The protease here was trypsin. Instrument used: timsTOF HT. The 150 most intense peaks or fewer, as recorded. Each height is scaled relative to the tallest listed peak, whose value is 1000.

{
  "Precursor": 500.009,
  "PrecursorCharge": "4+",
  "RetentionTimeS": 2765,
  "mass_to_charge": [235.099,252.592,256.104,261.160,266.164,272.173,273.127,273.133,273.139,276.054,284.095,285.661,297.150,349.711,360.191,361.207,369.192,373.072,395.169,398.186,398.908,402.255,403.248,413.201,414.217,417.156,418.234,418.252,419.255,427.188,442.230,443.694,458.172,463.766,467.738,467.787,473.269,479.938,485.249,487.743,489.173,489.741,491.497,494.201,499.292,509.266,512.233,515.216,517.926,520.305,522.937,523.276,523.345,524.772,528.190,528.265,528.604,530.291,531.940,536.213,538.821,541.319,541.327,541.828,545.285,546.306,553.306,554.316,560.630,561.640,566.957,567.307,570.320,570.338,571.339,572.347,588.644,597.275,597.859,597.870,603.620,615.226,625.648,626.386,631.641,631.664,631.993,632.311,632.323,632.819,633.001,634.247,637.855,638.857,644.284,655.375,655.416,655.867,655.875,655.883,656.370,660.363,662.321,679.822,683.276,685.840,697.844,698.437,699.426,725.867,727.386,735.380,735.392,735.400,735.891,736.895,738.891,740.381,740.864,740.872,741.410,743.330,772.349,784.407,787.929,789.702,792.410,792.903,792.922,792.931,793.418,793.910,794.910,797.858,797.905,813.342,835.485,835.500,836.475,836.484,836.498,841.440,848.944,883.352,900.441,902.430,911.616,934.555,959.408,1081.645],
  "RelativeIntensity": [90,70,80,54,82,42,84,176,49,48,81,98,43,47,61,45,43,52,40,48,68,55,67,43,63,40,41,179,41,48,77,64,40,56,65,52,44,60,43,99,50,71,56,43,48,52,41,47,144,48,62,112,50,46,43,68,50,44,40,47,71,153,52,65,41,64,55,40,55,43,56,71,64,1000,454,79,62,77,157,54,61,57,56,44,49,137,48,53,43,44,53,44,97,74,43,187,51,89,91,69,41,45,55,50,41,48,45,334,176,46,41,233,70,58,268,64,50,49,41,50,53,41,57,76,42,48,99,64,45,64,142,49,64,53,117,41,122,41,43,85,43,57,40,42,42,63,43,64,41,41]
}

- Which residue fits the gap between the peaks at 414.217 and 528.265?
  A residue mass of 114.043, that of asparagine (N), matches the observed gap of 114.048.

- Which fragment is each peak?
  570.338 (y5) | 698.437 (y6) | 835.485 (y7) | 418.252 (y7 2+) | 934.555 (y8) | 467.787 (y8 2+) | 1081.645 (y9) | 541.319 (y9 2+) | 361.207 (y9 3+) | 597.859 (y10 2+) | 398.908 (y10 3+) | 655.375 (y11 2+) | 735.392 (y12 2+) | 792.410 (y13 2+) | 848.944 (y14 2+) | 414.217 (b3) | 528.265 (b4) | 553.306 (y5-NH3) | 273.133 (a2) | 571.339 (y5 isotope) | 572.347 (y5 2nd isotope) | 655.875 (y11 2+ isotope) | 836.484 (y7 isotope)

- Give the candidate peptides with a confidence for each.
  NWLNC(cam)DLFVHKPINAR
P(correct): 99%

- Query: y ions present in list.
  y5, y6, y7, y8, y9, y10, y11, y12, y13 and y14.

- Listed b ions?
  b3 and b4.

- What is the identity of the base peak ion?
  Peak m/z 570.338 -> y5: the last 5 residues (PINAR), charge 1+.

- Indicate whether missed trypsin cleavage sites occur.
  The peptide contains none.